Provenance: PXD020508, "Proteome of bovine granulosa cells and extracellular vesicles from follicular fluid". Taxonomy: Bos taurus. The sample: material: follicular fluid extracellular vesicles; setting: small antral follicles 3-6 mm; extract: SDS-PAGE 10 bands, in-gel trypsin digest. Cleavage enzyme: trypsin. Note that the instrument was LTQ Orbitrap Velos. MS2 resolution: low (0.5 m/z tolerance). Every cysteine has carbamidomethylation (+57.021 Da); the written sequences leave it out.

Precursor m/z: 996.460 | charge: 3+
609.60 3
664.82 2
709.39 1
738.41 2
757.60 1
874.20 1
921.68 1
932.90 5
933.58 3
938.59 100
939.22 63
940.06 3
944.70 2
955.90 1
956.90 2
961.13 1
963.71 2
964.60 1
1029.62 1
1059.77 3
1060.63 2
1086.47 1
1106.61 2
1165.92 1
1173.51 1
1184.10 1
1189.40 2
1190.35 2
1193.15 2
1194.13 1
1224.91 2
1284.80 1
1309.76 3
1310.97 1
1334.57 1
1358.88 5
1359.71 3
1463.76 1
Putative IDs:
#1 SSPPGNAGSDGNAGNTEEQPSLYEKAPQGK | 0.90
Modifications: none
Explained intensity: 49%
Observed mass: 2986.358 Da
Annotated peaks: 938.59 y17++ or y28+++, 1358.88 y27++, 1059.77 y20++, 609.60 y11++, 1224.91 y24++